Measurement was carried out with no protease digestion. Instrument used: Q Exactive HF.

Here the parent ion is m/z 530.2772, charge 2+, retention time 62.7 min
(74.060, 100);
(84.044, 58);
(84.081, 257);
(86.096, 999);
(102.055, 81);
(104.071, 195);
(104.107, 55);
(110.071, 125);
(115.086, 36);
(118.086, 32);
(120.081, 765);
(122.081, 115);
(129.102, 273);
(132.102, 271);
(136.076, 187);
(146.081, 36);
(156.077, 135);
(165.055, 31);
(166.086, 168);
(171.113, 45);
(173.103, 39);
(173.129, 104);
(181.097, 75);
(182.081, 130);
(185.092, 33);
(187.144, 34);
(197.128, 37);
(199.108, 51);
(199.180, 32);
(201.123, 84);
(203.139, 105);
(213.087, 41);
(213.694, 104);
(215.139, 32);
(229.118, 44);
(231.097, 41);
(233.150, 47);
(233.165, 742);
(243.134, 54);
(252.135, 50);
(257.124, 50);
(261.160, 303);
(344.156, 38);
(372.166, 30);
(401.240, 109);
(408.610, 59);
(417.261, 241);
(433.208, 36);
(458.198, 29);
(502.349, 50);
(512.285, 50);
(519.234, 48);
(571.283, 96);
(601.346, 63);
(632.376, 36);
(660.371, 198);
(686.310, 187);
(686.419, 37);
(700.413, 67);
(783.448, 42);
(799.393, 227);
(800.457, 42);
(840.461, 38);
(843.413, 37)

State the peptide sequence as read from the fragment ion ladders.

Neutral mass 1058.540 Da (precursor m/z 530.2772, 2+).

y-ion ladder, read starting at the C-terminus, from H2O plus a proton (19.018):
y1 156.077: +137.059 = H
y2 257.124: +101.047 = T
y3 344.156: +87.032 = S
y4 458.198: +114.042 = N
y5 571.283: +113.085 = L/I
y6 686.310: +115.027 = D
y7 799.393: +113.083 = L/I
The gap from the last y ion to the whole peptide (MH+) is 260.15, which corresponds to tentatively F + L/I, order unknown

From these steps alone: <260.15>LDLNSTH. Any L could be I.

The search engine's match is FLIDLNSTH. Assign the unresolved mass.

The gap of 260.15 is FL, calculated 260.152.
Whole peptide: calculated 1058.540 Da, measured 1058.540.

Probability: 99%
Peak identities: 74.060 -> imm. T, 86.096 -> imm. L/I, 110.071 -> imm. H, 120.081 -> imm. F, 156.077 -> y1, 201.123 -> int ID-CO, 229.118 -> int ID, 233.165 -> a2, 257.124 -> y2, 261.160 -> b2, 344.156 -> y3, 458.198 -> y4, 571.283 -> y5, 686.310 -> y6, 799.393 -> y7